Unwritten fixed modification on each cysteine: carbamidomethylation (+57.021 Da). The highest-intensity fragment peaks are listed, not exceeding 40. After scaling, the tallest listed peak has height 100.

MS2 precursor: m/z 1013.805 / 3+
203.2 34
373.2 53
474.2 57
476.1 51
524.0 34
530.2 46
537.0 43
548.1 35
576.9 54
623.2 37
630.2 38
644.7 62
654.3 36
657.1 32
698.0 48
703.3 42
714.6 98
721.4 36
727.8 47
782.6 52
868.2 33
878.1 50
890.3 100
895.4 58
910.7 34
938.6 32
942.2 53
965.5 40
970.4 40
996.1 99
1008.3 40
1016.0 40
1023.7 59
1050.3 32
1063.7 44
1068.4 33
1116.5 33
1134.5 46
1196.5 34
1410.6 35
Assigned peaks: {"b4": 474.2, "b12 2+": 524.0, "b6-H2O": 630.2, "b16 2+": 644.7, "y7": 721.4, "b10": 890.3, "y9": 895.4, "b29 2+": 1116.5, "y31 2+": 1196.5, "y16": 1410.6}
Likeliest peptide: RTTDSSAGGGGVGGGAGVGAGGASGAATSSSTSAAER - very likely
PTMs: none
Chemical formula: C116H195N43O53
Matched intensity: 26%
Backbone bonds with an ion: 9 of 36
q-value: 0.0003

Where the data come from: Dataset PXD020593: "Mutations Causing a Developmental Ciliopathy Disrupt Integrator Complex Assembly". The study covers Drosophila melanogaster and Homo sapiens. Experimental condition: strain: S2. Digestion of the proteins employed trypsin. Spectrometer: Orbitrap Fusion. Fragment tolerance: 0.5 m/z.